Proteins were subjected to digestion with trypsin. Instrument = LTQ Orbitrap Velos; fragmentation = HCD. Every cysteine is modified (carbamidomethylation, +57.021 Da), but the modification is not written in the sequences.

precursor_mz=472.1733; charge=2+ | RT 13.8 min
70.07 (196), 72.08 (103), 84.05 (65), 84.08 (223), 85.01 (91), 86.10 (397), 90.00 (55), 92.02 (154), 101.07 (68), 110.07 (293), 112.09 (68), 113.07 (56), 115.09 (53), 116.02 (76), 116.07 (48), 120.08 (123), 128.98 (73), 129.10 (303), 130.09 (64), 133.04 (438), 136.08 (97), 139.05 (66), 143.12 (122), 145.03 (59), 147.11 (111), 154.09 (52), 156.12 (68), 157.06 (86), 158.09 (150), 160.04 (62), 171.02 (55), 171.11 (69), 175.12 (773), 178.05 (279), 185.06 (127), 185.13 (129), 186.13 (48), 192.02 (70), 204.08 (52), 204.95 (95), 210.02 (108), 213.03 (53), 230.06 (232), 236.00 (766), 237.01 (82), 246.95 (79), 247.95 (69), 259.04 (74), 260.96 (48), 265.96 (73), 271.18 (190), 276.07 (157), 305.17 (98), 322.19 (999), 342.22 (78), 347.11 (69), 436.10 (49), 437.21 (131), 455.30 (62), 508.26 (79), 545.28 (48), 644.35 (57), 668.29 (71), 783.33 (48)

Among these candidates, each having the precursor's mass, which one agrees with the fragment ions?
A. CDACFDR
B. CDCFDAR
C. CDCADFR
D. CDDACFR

Option C: CDCADFR. For the b and y ions, the match counts are 4 for A, 4 for B, 6 for C and 4 for D.

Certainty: 0.95
Ions assigned: immonium R-NH3 112.09, immonium F 120.08, a1 133.04, y1-NH3 158.09, y1 175.12, b2 276.07, y2-NH3 305.17, y2 322.19, b3 436.10, y3 437.21, y5 668.29